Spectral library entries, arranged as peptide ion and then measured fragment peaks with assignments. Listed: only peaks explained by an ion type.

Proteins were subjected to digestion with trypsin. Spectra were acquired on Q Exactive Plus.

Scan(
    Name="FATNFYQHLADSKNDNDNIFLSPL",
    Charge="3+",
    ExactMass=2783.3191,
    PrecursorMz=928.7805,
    mz=[191.118, 219.113, 229.154, 230.076, 233.163, 261.160, 316.186, 320.160, 363.168, 434.205, 564.242, 581.269, 744.335, 1009.448, 1039.939, 1048.452, 1094.535, 1096.501, 1104.984, 1122.540, 1193.573, 1308.605, 1377.627, 1395.620],
    ab=[3, 6, 100, 1, 3, 1, 19, 2, 1, 1, 1, 3, 1, 6, 1, 6, 1, 1, 1, 8, 7, 8, 1, 3],
    label=["a2", "b2", "y2", "internal ND", "internal IF-28", "internal IF", "y3", "b3", "internal TNF", "b4", "b5-17", "b5", "b6", "b8", "b18-17^2+", "b18^2+", "a9", "b19-17^2+", "b19^2+", "b9", "b10", "b11", "b12-18", "b12"]
)
Chance of being right: 0.99

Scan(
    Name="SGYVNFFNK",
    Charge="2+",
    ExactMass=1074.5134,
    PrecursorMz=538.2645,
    mz=[84.081, 117.066, 120.081, 129.102, 130.086, 136.075, 145.060, 147.113, 214.117, 234.123, 244.129, 261.156, 262.117, 295.143, 308.125, 361.186, 408.224, 555.294, 652.319, 669.331, 768.401],
    ab=[18, 4, 23, 32, 5, 100, 9, 9, 4, 5, 4, 8, 8, 3, 10, 9, 9, 8, 5, 19, 13],
    label=["imm. K-17", "a2", "imm. F", "y1-18", "y1-17", "imm. Y", "b2", "y1", "internal VN", "internal NF-28", "y2-17", "y2", "internal NF", "internal FF", "b3", "internal VNF", "y3", "y4", "y5-17", "y5", "y6"]
)
Chance of being right: 0.99

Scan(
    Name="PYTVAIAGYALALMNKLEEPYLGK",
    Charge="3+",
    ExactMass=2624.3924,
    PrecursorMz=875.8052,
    mz=[185.128, 186.124, 201.123, 204.134, 233.128, 256.166, 261.123, 265.118, 272.161, 292.129, 317.218, 344.160, 362.171, 363.166, 374.207, 431.229, 433.245, 443.228, 461.237, 504.281, 514.265, 532.275, 577.335, 645.360, 688.363, 706.377, 835.417, 948.506, 991.021, 1047.564, 1076.601, 1083.088, 1173.604, 1190.646, 1191.635, 1321.683, 1434.760, 1505.808, 1618.889, 1689.918, 1981.029],
    ab=[4, 4, 10, 26, 100, 3, 63, 8, 16, 16, 23, 44, 43, 19, 8, 7, 7, 20, 13, 11, 16, 22, 59, 7, 7, 8, 13, 21, 13, 6, 13, 7, 7, 17, 11, 33, 26, 28, 18, 11, 8],
    label=["internal AI", "y2-18", "internal TV", "y2", "a2", "internal AIA", "b2", "internal YT", "internal TVA", "internal AGY", "y3", "b3-18", "b3", "internal AGYA", "internal PYL", "internal PYLG", "a4", "b4-18", "b4", "a5", "b5-18", "b5", "y5", "b6", "y6-18", "y6", "y7", "y8", "y18^2+", "y19^2+", "y9", "y20^2+", "y10-17", "y10", "b12", "y11", "y12", "y13", "y14", "y15", "y18"]
)
Chance of being right: 0.99

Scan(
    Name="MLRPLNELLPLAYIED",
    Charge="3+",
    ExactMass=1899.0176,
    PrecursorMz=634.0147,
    mz=[134.045, 136.076, 183.149, 207.112, 211.144, 215.138, 235.108, 243.133, 245.076, 263.086, 282.181, 401.232, 445.243, 484.268, 540.821, 725.407, 826.456, 854.454, 967.539, 1052.625, 1080.623, 1361.798],
    ab=[40, 57, 51, 8, 60, 8, 8, 10, 92, 9, 75, 7, 44, 6, 7, 11, 8, 75, 58, 33, 100, 26],
    label=["y1", "imm. Y", "internal PL-28", "internal AY-28", "internal PL", "internal EL-28", "internal AY", "internal EL", "y2-18", "y2", "internal PLA", "b3", "internal PLAY", "b8^2+", "b9^2+", "b6", "a7", "b7", "b8", "a9", "b9", "b12"]
)
Chance of being right: 0.99